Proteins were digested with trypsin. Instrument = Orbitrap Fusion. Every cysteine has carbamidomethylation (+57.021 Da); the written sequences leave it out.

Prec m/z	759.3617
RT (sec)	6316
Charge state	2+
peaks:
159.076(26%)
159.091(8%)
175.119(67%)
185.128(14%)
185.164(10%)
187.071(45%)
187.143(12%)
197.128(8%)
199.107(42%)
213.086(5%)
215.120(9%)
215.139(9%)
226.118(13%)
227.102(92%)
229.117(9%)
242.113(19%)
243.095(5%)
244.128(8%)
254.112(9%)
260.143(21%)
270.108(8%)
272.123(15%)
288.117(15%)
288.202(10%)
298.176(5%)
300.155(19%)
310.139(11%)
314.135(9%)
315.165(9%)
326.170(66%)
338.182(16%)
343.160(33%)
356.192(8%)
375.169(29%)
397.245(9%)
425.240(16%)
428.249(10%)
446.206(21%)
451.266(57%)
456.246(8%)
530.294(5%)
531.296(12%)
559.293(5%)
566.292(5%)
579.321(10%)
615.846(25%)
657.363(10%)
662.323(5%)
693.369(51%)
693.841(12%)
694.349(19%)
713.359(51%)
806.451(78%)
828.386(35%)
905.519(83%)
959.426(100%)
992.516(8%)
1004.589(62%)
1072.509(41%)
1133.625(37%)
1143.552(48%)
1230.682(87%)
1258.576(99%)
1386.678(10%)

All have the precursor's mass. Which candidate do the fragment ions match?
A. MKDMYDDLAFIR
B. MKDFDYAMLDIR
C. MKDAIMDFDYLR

(C)
For the b and y ions, the match counts are 8 for A, 8 for B and 16 for C.

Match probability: 99%
Interpreted peaks: 175.119 y1, 288.202 y2, 451.266 y3, 566.292 y4, 713.359 y5, 828.386 y6, 959.426 y7, 1072.509 y8, 1143.552 y9, 1258.576 y10, 1386.678 y11, 693.841 y11(2+), 260.143 b2, 375.169 b3, 446.206 b4, 559.293 b5, 531.296 a5, 300.155 internal-DAI, 315.165 internal-KDA, 428.249 internal-KDAI, 694.349 y11(2+) 13C
Probable second peptide in the scan: DATPEVVLNQLYR (2+, m/z 759.40): 187.071 b2, 288.117 b3, 338.182 y2, 579.321 y4, 693.369 y5, 806.451 y6, 905.519 y7, 1004.589 y8, 1133.625 y9, 1230.682 y10